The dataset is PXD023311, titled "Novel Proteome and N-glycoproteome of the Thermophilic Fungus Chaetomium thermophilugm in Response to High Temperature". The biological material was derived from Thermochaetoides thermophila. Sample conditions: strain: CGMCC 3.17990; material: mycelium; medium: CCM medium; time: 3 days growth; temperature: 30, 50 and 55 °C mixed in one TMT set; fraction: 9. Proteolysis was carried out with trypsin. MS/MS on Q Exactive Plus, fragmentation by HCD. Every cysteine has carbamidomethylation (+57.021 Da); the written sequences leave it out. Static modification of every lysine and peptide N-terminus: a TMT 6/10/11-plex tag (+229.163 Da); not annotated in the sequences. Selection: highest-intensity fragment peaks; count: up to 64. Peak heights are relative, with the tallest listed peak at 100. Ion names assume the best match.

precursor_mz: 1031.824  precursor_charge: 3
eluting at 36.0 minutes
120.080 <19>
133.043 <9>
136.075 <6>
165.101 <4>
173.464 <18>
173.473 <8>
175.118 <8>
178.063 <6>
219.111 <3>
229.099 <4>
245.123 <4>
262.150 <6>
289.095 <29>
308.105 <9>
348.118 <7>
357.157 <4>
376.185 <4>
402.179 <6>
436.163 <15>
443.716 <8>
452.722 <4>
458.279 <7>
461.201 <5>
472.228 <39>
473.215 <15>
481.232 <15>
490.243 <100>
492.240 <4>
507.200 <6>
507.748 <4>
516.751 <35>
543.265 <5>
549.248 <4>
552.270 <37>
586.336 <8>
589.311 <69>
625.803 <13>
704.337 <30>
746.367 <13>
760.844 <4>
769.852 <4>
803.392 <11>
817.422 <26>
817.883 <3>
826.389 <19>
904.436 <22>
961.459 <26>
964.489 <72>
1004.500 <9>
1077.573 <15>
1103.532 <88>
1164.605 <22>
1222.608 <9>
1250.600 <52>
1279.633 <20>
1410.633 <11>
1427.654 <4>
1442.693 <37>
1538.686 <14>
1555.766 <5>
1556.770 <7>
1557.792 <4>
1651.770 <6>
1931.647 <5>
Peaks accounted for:
175.118  y1 +R
262.150  y2 +S
490.243  y4 +PM
589.311  y5 +V
704.337  y6 +D
817.422  y7 +L
964.489  y8 +F
1077.573  y9 +I
1164.605  y10 +S
1279.633  y11 +D
1442.693  y12 +Y
1555.766  y13 +I
458.279  b2 +VE
586.336  b3 +Q
746.367  b4 +C
803.392  b5 +G
904.436  b6 +T
961.459  b7 +G
1103.532  b9 +AA
1250.600  b10 +F
1410.633  b11 +C
1538.686  b12 +Q
1651.770  b13 +I
245.123  y2-NH3
472.228  y4-H2O
473.215  y4-NH3
1222.608  a10
219.111  internal-AF
229.099  internal-PM
289.095  internal-QC
308.105  internal-FC
376.185  internal-FLD
402.179  internal-CQI
436.163  internal-FCQ
507.200  internal-AFCQ
549.248  internal-FCQI
120.080  Imm-F
133.043  Imm-C(cam)
136.075  Imm-Y
1556.770  y13 M+1
Candidates:
#1 VEQCGTGAAFCQIYDSIFLDVPMSR - firm, 99%
Mods: only the fixed ones
Bond coverage: 21 of 24
Protein match: Putative microtubule binding protein (CTHT_0022150, G0S410)